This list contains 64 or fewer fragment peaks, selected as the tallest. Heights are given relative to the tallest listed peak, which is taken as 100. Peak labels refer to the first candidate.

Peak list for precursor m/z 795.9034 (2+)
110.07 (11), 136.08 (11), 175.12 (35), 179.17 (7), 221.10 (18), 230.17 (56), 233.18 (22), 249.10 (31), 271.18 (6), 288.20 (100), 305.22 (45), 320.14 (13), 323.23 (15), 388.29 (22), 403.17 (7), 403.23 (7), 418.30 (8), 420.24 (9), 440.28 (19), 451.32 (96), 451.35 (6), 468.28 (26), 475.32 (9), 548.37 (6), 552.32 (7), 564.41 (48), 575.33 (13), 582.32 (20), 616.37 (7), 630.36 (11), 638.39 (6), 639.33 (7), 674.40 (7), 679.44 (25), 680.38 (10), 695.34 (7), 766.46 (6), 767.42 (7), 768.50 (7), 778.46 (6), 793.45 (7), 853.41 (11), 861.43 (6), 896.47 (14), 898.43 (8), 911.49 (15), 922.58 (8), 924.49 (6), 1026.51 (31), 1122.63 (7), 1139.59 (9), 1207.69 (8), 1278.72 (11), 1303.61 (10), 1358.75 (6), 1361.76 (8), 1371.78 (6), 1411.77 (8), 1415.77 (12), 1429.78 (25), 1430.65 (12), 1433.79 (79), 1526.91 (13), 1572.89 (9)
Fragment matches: 136.08 -> immonium Y | 175.12 -> y1 | 271.18 -> y2-NH3 | 288.20 -> y2 | 305.22 -> tag ion | 403.23 -> y3 | 475.32 -> b2 | 638.39 -> b3 | 695.34 -> y5 | 767.42 -> b4 | 896.47 -> b5 | 1303.61 -> b8
Potential peptides: {"[+304.2071]-GIYEEYEDIR": "near certain"}
Calculated monoisotopic mass: 1589.7898 Da
Precursor mass error: +1.5 ppm
Share of listed intensity explained: 23%
Cleavages seen: 7 of 9
Protein match: Tyrosine-protein phosphatase non-receptor type 9 (Ptpn9, O35239)
Residues: 302-311
Protein's organism: Mus musculus
Measured neutral mass: 1589.792 Da

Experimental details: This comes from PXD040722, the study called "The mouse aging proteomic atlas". Species: Mus musculus. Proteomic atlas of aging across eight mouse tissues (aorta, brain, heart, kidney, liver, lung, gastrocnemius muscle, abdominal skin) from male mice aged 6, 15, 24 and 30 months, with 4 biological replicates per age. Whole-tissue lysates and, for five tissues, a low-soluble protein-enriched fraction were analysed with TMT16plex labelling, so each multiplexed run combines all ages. Sample details: strain: C57BL/6J; genotype: wild type; mixed in run: ages 6, 15, 24 and 30 months. Protease: trypsin. The experiment used Orbitrap Fusion Lumos as its mass spectrometer.